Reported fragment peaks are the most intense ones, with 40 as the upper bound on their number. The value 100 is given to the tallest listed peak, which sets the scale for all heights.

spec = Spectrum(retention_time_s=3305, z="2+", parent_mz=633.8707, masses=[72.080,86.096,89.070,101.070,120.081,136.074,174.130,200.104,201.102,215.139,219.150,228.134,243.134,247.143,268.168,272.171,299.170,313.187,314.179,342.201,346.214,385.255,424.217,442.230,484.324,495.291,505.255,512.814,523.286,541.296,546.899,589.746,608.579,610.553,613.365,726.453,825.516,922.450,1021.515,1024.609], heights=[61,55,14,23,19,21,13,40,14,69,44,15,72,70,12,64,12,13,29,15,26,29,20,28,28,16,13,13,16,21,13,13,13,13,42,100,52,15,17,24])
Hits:
1) ELAQVLEVLPR	very high
PTMs: none | Molecular formula: C57H99N15O17 | Precursor mass error: -5.9 ppm | Matched intensity: 69% | Stretches of unproven order: E1-L2, A3-Q4, P10-R11
Ions assigned:
- y2, 272.171
- y3, 385.255
- y4, 484.324
- y5, 613.365
- y6, 726.453
- y7, 825.516
- y9, 1024.609
- y9(2+), 512.814
- b2, 243.134
- b4, 442.230
- b5, 541.296
- b4-18, 424.217
- b5-18, 523.286
- a2, 215.139
- internal AQ, 200.104
- internal QV, 228.134
- internal AQV, 299.170
- internal LAQ, 313.187
- internal VLE, 342.201
- imm(V), 72.080
- imm(L/I), 86.096
- imm(Q), 101.070

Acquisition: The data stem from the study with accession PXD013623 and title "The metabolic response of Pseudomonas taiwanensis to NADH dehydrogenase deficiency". The specimen is from Pseudomonas taiwanensis. Recorded for this sample: strain: VLB120; material: cells. Proteolysis: trypsin. Spectra from 6550 iFunnel Q-TOF LC/MS.